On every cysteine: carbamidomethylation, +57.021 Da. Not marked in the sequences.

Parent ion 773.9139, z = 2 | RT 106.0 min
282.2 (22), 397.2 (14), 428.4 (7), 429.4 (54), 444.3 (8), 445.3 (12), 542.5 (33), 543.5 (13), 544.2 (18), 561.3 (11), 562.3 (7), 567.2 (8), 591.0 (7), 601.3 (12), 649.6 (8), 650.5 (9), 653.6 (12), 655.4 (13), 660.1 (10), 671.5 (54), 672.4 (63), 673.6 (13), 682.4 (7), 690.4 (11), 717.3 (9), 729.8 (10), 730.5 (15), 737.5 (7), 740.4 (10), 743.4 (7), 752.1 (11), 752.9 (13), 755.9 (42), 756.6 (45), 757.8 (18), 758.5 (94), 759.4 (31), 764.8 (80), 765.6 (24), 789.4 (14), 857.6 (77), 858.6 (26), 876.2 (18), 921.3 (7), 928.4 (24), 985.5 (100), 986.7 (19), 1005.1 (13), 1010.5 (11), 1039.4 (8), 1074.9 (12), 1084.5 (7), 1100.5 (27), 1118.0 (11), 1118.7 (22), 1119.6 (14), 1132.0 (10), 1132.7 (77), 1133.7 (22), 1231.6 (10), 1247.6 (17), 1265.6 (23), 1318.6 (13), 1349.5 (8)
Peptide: EVSVFGAVSELFTR[Label:13C(6)] [99%]
Modifications: a heavy SILAC label on R14
Elemental formula: C64[13C]6H109N17O22
Calculated mass: 1545.8134 Da
Precursor mass error: -0.1 ppm
Share of listed intensity explained: 66%
Bonds covered: 11 of 13
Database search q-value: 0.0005
Source protein: Hydroxymethylglutaryl-CoA lyase, mitochondrial (Hmgcl, P38060)
Location: 123-136
Organism: Mus musculus
Order taken from the database: E1-V2, T13-R14
Explained peaks: y2 at 282.2; b4-H2O at 397.2; y3 at 429.4; y4 at 542.5; y4 isotope at 543.5; b5-H2O at 544.2; y10++ at 567.2; b6-H2O at 601.3; y12++ at 660.1; y5 at 671.5; b7-H2O at 672.4; b7 at 690.4; y6 at 758.5; y6 isotope at 759.4; precursor-H2O++ at 764.8; b8 at 789.4; y7 at 857.6; y8 at 928.4; y9 at 985.5; y9 isotope at 986.7; b11 at 1118.7; b11 isotope at 1119.6; y10 at 1132.7; y10 isotope at 1133.7; y11 at 1231.6; b12-H2O at 1247.6; b12 at 1265.6; y12 at 1318.6

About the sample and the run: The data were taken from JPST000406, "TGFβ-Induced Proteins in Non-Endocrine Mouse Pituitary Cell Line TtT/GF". Sample organism: Mus musculus. Experimental condition: strain: TtT/GF; material: cultured cells; silac mix: vehicle (light) and SB431542 TGFβ receptor I inhibitor (heavy); fraction: fraction 4. Proteins were cut into peptides with trypsin. The experiment used LTQ Orbitrap as its mass spectrometer. Fragment m/z values are accurate only to about 0.5.